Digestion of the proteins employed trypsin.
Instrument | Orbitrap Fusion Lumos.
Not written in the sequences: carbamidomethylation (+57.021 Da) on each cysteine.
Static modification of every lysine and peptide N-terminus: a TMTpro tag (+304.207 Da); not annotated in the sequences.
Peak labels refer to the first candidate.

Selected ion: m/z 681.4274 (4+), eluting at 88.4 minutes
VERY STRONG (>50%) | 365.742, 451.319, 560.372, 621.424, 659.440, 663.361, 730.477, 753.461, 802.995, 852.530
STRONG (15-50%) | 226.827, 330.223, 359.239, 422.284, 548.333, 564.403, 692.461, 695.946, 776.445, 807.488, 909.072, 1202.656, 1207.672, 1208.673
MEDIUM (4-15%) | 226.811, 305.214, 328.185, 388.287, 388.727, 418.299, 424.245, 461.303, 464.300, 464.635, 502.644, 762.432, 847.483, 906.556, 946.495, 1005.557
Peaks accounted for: y1+ 451.319, y2+ 564.403, y3+ 621.424, y4+ 692.461, y5+ 807.488, y6+ 906.556, b2+ 461.303, b3+ 560.372, b4+ 659.440, b5+ 730.477, b8++ 695.946, b9++ 753.461, b10++ 802.995, b11++ 852.530, b12++ 909.072, internal-LVD 328.185, internal-DK 548.333, internal-DKD 663.361, internal-DKDV 762.432, internal-IDKD 776.445, intact tag 305.214
Plausible peptides:
- GVVVAIDKDVVLVDAGLK	99%
PTMs: only the fixed ones
Chemical formula: C106[13C]21H219N23[15N]6O34
Calculated mass: 2721.6826 Da
Intensity explained: 70%
Bond coverage: 14 of 17
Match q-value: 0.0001
Observed mass: 2721.680 Da